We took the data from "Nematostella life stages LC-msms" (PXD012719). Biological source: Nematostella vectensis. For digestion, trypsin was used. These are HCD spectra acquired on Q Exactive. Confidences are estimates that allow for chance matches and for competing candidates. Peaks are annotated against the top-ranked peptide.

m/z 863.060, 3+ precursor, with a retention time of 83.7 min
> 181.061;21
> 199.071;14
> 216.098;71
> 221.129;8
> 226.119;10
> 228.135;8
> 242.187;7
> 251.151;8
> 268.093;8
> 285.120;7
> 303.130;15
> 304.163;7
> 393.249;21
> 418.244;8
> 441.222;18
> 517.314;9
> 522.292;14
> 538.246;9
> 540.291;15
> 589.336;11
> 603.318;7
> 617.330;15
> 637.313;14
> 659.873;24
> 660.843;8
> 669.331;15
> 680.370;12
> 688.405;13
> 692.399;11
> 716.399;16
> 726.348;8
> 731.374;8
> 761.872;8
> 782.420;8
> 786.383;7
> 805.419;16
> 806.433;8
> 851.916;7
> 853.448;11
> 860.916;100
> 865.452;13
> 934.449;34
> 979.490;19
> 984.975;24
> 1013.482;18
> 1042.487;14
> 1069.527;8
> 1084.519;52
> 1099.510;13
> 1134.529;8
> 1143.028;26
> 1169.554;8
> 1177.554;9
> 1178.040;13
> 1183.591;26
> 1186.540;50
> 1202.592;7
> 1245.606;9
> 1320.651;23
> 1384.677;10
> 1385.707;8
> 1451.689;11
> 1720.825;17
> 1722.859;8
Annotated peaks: b2-NH3 at 199.071; b2 at 216.098; b3-H2O at 285.120; b3 at 303.130; y2 at 304.163; y3 at 441.222; int(PTAMH) at 538.246; y4 at 540.291; int(PTAMHV) at 637.313; y5 at 669.331; y12++ at 726.348; y13++ at 761.872; y6 at 782.420; y15-H2O++ at 851.916; y7 at 853.448; y15++ at 860.916; y16++ at 934.449; y17++ at 984.975; y8 at 1013.482; y18++ at 1042.487; y9 at 1084.519; y19++ at 1099.510; y20++ at 1143.028; y21-NH3++ at 1178.040; y10 at 1183.591; y21++ at 1186.540; y11 at 1320.651; y12 at 1451.689; y15 at 1720.825
Putative peptide: SQSSNDTFPTAMHVAC(cam)AIEVHER
Confidence: 0.99
Theoretical neutral mass: 2586.1591 Da; Protein: fumarate hydratase (NEMVEDRAFT_v1g237597, A7SYK1); Taxon: Nematostella vectensis; Precursor neutral mass: 2586.158 Da; Residues the ladder does not order: S1-Q2, P9-T10, E22-R23